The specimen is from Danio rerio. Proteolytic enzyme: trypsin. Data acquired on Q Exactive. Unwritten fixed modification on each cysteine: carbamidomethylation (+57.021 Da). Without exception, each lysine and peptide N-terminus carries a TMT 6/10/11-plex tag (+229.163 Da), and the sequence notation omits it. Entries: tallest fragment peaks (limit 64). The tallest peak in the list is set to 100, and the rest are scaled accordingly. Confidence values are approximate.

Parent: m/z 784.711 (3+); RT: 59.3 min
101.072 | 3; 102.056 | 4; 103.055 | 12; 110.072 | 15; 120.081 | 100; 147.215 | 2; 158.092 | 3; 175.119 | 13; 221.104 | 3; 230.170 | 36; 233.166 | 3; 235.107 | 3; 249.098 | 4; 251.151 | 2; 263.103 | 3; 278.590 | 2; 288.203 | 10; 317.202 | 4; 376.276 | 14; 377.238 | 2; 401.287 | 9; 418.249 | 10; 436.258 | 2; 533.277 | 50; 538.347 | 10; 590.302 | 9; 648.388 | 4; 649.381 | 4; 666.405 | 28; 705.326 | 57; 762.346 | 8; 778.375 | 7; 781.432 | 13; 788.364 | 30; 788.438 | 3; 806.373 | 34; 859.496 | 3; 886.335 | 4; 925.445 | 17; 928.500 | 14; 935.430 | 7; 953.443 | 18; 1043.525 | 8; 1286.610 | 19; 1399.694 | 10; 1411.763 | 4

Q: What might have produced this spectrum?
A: STN[Deamidated]GDTFLGGEDFDQHLLR
Match probability: 0.99
Runners-up: none

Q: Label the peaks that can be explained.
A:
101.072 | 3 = immonium Q; 102.056 | 4 = immonium E; 103.055 | 12 = ?; 110.072 | 15 = immonium H; 120.081 | 100 = immonium F; 147.215 | 2 = ?; 158.092 | 3 = y1-NH3; 175.119 | 13 = y1; 221.104 | 3 = ?; 230.170 | 36 = tag ion; 233.166 | 3 = ?; 235.107 | 3 = int DF-CO; 249.098 | 4 = ?; 251.151 | 2 = int HL; 263.103 | 3 = int DF; 278.590 | 2 = ?; 288.203 | 10 = y2; 317.202 | 4 = b1; 376.276 | 14 = ?; 377.238 | 2 = ?; 401.287 | 9 = y3; 418.249 | 10 = b2; 436.258 | 2 = ?; 533.277 | 50 = b3; 538.347 | 10 = y4; 590.302 | 9 = b4; 648.388 | 4 = ?; 649.381 | 4 = y5-NH3; 666.405 | 28 = y5; 705.326 | 57 = b5; 762.346 | 8 = ?; 778.375 | 7 = a6; 781.432 | 13 = y6; 788.364 | 30 = b6-H2O; 788.438 | 3 = ?; 806.373 | 34 = b6; 859.496 | 3 = ?; 886.335 | 4 = ?; 925.445 | 17 = a7; 928.500 | 14 = y7; 935.430 | 7 = b7-H2O; 953.443 | 18 = b7; 1043.525 | 8 = y8; 1286.610 | 19 = y11; 1399.694 | 10 = y12; 1411.763 | 4 = ?

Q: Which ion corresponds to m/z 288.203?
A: m/z 288.203 = y2; the last 2 residues (LR), charge 1+.

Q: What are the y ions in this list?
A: y1, y2, y3, y4, y5, y6, y7, y8, y11 and y12.